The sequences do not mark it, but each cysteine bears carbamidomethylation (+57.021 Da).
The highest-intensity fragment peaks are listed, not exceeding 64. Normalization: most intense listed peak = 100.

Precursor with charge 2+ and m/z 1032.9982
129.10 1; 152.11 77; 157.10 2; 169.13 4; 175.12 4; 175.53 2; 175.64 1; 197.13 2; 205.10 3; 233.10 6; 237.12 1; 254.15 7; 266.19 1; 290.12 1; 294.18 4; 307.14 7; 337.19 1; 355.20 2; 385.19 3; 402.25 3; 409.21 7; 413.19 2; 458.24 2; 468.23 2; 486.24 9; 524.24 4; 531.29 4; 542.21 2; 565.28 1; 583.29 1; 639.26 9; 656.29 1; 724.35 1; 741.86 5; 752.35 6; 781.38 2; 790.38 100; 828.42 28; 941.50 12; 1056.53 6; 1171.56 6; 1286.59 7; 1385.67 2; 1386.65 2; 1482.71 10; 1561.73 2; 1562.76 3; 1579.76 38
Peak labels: 169.13 is internal-PV-CO | 175.12 is y(1) | 197.13 is internal-PV | 205.10 is a(2) | 233.10 is b(2) | 254.15 is internal-GK(+68.03) | 266.19 is internal-K(+68.03)P-CO | 290.12 is b(3) | 294.18 is internal-K(+68.03)P | 385.19 is internal-MGK(+68.03) | 402.25 is y(3) | 409.21 is internal-PPVD | 458.24 is a(4) | 468.23 is b(4)-H2O | 486.24 is b(4) | 524.24 is internal-PPVDD | 531.29 is y(4) | 542.21 is internal-PVDDD | 565.28 is b(5)-H2O | 583.29 is b(5) | 639.26 is internal-PPVDDD | 741.86 is y(13)^2+ | 781.38 is y(14)-H2O^2+ | 790.38 is y(14)^2+ | 828.42 is y(7) | 941.50 is y(8) | 1056.53 is y(9) | 1171.56 is y(10) | 1286.59 is y(11) | 1482.71 is y(13) | 1579.76 is y(14)
Likeliest peptide: TMGK(+68.03)PPVDDDIPAEEQVR - secure, 99%
Intensity explained: 72%; Cleavages seen: 12 of 17; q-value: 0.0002; Organism: Escherichia coli; Residues the ladder does not order: T1-M2, P6-V7, P12-E14, Q16-V17

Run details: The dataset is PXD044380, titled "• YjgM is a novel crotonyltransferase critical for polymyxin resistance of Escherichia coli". The biological material was derived from Escherichia coli. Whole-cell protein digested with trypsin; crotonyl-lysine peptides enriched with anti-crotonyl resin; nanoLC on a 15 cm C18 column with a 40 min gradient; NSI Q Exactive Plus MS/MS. Experimental condition: material: whole-cell protein; genotype: wild type; extract: crotonyl-lysine peptide enrichment. Proteolysis was carried out with trypsin. Fragmentation was carried out by HCD.